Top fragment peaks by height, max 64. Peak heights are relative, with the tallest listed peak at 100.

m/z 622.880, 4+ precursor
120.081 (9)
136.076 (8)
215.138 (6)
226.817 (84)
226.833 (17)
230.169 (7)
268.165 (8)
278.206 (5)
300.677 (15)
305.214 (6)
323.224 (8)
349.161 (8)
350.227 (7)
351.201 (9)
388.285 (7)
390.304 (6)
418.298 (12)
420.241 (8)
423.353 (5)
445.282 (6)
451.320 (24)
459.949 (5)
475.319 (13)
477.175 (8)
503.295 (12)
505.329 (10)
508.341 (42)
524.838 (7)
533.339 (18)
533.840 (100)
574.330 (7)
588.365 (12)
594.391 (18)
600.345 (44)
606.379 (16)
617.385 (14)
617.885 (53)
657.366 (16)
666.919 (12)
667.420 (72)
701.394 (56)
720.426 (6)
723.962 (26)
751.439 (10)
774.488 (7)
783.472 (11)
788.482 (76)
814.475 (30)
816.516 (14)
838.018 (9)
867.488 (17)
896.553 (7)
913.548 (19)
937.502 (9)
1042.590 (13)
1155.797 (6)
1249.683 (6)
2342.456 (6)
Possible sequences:
  (tmtpro)-DLTK(tmtpro)PAVLEVITPTQVR (0.99)
PTMs: a TMTpro tag on the N-terminus and a TMTpro tag on K4 | Bond coverage: 10 of 16 | Stretches of unproven order: L2-K4, P5-A6, T14-R17
Annotation:
503.295: y(4)
600.345: y(5)
300.677: y(5)^2
701.394: y(6)
351.201: y(6)^2
814.475: y(7)
913.548: y(8)
1042.590: y(9)
420.241: b(1)
533.840: b(4)^2
617.885: b(6)^2
667.420: b(7)^2
723.962: b(8)^2
788.482: b(9)^2
838.018: b(10)^2
524.838: b(4)-H2O^2
505.329: a(2)
606.379: a(3)
215.138: internal-LT
268.165: internal-PAV
305.214: tag ion

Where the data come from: Protease used: trypsin. The mass spectrometer used for acquisition was Orbitrap Fusion Lumos.